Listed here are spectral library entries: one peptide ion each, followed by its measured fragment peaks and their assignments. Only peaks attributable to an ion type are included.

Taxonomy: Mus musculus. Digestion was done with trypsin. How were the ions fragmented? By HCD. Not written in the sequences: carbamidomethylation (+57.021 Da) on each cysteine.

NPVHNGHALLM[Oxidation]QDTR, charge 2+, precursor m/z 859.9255
175.118	16	y1
212.103	20	b2
276.166	83	y2
293.159	17	b3-H2O
294.143	16	b3-NH3
311.171	28	b3
420.234	11	a4
448.231	22	b4
562.267	12	b5
672.840	27	y12-CH4SO 2+
704.843	43	y12 2+
754.375	14	y13 2+
770.904	14	y14-CH4SO 2+
802.905	23	y14 2+
827.922	100	precursor-CH4SO 2+
850.913	29	precursor-H2O 2+
851.411	71	precursor-NH3 2+
892.444	11	y7
963.500	14	y8
1157.578	18	y10
1207.623	32	y11-CH4SO
1271.609	33	y11
1344.678	27	y12-CH4SO
1408.679	27	y12
1443.704	19	b13
Probability: 0.99